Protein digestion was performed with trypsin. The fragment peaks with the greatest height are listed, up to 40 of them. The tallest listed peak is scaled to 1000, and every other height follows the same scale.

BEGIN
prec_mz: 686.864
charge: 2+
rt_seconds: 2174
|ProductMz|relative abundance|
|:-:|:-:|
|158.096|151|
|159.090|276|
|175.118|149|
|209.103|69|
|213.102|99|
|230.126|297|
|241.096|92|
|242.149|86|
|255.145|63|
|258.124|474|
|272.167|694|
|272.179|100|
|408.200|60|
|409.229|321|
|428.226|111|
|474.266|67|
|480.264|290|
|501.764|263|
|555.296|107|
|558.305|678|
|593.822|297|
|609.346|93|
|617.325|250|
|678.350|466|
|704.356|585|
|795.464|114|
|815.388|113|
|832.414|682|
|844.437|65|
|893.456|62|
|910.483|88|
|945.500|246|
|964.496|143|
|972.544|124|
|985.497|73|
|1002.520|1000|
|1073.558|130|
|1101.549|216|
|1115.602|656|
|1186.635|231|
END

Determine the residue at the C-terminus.
It is arginine (R).

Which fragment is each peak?
175.118 is y1 | 272.167 is y2 | 409.229 is y3 | 480.264 is y4 | 617.325 is y5 | 704.356 is y6 | 832.414 is y7 | 945.500 is y8 | 1002.520 is y9 | 501.764 is y9²⁺ | 1115.602 is y10 | 558.305 is y10²⁺ | 1186.635 is y11 | 593.822 is y11²⁺ | 258.124 is b2 | 428.226 is b4 | 893.456 is b8 | 964.496 is b9 | 1101.549 is b10 | 255.145 is y2-NH3 | 815.388 is y7-NH3 | 408.200 is y7-NH3²⁺ | 985.497 is y9-NH3 | 230.126 is a2 | 1073.558 is a10 | 678.350 is p-NH3²⁺ | 209.103 is HA internal | 242.149 is LQ internal | 159.090 is imm(W)

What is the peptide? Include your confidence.
* WALGLQSHAHPR: 99%

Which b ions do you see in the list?
b2, b4, b8, b9 and b10.